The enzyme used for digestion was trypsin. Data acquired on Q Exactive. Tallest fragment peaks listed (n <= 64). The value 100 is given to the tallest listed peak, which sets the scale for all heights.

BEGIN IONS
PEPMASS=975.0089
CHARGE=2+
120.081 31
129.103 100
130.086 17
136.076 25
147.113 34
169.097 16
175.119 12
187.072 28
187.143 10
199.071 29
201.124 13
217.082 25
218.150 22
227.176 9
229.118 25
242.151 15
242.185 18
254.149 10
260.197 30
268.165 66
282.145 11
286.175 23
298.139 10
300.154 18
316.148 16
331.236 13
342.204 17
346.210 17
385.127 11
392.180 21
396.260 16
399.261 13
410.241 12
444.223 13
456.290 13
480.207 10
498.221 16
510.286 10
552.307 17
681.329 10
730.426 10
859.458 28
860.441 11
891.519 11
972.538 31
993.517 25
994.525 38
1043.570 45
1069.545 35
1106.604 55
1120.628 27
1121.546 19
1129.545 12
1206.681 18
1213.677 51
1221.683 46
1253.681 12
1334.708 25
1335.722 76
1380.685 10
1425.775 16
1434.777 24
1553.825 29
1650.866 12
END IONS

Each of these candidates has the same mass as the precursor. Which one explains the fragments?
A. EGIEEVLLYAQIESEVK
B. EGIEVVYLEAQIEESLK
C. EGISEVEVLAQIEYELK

Option C.

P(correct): 99%
Ions assigned: y1-18 = 129.103 | y1-17 = 130.086 | imm(Y) = 136.076 | y1 = 147.113 | b2 = 187.072 | y2-18 = 242.185 | y2 = 260.197 | b3-18 = 282.145 | SEV-18 internal = 298.139 | b3 = 300.154 | SEV internal = 316.148 | EVL internal = 342.204 | b5-18 = 498.221 | y4 = 552.307 | y8 = 993.517 | y9 = 1106.604 | y11 = 1334.708 | b13-17 = 1380.685